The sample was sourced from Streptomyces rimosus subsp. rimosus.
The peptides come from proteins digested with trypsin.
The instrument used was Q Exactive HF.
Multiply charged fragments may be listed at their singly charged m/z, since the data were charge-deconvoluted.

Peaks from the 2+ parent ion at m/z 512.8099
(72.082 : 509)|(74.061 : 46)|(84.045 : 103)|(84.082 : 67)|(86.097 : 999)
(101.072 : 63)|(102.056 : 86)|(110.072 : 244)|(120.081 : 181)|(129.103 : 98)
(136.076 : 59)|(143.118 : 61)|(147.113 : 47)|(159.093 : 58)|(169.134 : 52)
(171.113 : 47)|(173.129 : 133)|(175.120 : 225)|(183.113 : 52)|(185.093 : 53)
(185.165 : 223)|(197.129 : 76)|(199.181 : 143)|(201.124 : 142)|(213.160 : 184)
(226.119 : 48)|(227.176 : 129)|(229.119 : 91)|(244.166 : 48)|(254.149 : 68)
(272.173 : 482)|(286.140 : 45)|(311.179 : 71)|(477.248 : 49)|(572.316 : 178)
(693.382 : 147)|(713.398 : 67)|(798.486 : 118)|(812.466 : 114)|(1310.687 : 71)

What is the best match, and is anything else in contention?
VIVVNLDPR [95%]

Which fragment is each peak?
175.120 = y1; 272.173 = y2; 713.398 = y6; 812.466 = y7; 213.160 = b2; 185.165 = a2; 201.124 = int(LD-CO); 229.119 = int(LD); 72.082 = imm(V); 86.097 = imm(L/I)

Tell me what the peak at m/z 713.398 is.
The ion at m/z 713.398 is y6, corresponding to the last 6 residues (VNLDPR), charge 1+.

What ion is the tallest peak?
The annotation at m/z 86.097 is imm(L/I), which stands for the immonium ion of leucine or isoleucine.